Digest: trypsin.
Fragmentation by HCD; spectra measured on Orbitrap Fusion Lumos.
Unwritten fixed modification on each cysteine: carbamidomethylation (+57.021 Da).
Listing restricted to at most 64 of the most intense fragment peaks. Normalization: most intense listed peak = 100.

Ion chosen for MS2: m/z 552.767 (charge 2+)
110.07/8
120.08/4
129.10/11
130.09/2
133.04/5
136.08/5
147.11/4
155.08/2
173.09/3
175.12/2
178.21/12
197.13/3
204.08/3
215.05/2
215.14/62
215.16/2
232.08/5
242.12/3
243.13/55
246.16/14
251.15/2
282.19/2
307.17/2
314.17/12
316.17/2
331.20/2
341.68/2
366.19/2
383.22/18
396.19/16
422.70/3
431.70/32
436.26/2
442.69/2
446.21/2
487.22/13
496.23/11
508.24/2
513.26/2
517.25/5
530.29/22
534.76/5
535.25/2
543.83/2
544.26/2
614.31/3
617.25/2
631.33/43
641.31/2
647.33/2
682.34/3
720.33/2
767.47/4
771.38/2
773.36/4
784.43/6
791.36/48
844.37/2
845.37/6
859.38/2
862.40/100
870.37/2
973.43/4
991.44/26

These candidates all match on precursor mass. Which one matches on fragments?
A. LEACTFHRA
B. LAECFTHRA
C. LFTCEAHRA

Option A.

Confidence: firm, 99%
Interpreted peaks: 862.40 y7, 215.14 a2, 243.13 b2, 791.36 y6, 631.33 y5, 431.70 y7²⁺, 991.44 y8, 530.29 y4, 383.22 y3, 396.19 y6²⁺, 246.16 y2, 487.22 y8-H2O²⁺, 314.17 b3, 496.23 y8²⁺, 110.07 Imm-H, 845.37 y7-NH3, 232.08 int AC, 133.04 Imm-C(cam), 773.36 y6-H2O, 973.43 y8-H2O, 120.08 Imm-F, 614.31 y5-NH3, 204.08 int AC-CO, 422.70 y7-H2O²⁺, 366.19 y3-NH3, 316.17 y5²⁺, 307.17 y5-H2O²⁺, 513.26 y4-NH3, 859.38 b7